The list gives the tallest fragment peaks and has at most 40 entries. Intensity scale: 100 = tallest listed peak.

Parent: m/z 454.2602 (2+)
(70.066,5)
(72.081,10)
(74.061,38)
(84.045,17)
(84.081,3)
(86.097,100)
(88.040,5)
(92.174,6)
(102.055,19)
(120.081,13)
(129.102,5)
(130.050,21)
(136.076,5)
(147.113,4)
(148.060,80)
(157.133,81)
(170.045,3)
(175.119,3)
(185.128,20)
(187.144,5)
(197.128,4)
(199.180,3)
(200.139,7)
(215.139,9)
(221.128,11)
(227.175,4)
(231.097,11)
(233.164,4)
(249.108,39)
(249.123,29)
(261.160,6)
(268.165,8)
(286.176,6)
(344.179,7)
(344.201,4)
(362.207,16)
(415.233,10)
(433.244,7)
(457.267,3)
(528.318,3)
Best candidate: AITFLLTE (near certain)
PTMs: none
Molecular formula: C43H70N8O13
Calculated mass: 906.5062 Da
Precursor mass error: -0.4 ppm
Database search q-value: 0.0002
From protein: DUF86 domain-containing protein (VSAL_I3045, B6EHF0)
Protein positions: 135-142
Neutral mass: 906.506 Da
Order not shown by the fragments: A1-I2
Peak assignments:
(70.066,5) <unassigned>
(72.081,10) <unassigned>
(74.061,38) <imm. T>
(84.045,17) <imm. E-H2O>
(84.081,3) <unassigned>
(86.097,100) <imm. L/I>
(88.040,5) <unassigned>
(92.174,6) <unassigned>
(102.055,19) <imm. E>
(120.081,13) <imm. F>
(129.102,5) <unassigned>
(130.050,21) <y1-H2O+>
(136.076,5) <unassigned>
(147.113,4) <unassigned>
(148.060,80) <y1+>
(157.133,81) <a2+>
(170.045,3) <unassigned>
(175.119,3) <unassigned>
(185.128,20) <b2+>
(187.144,5) <int IT-CO>
(197.128,4) <int IT-H2O>
(199.180,3) <int LL-CO>
(200.139,7) <unassigned>
(215.139,9) <int IT>
(221.128,11) <int TF-CO>
(227.175,4) <int LL>
(231.097,11) <y2-H2O+>
(233.164,4) <int FL-CO>
(249.108,39) <y2+>
(249.123,29) <int TF>
(261.160,6) <int FL>
(268.165,8) <b3-H2O+>
(286.176,6) <b3+>
(344.179,7) <y3-H2O+>
(344.201,4) <unassigned>
(362.207,16) <int ITF>
(415.233,10) <b4-H2O+>
(433.244,7) <b4+>
(457.267,3) <y4-H2O+>
(528.318,3) <b5-H2O+>

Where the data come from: Species: Aliivibrio salmonicida LFI1238. Conditions of this sample: strain: LFI1238; medium: minimal medium with 1% beta-chitin as sole carbon source; time: mid-exponential phase. Peptides were generated by digestion with trypsin. Acquisition details: instrument Q Exactive, fragmentation HCD.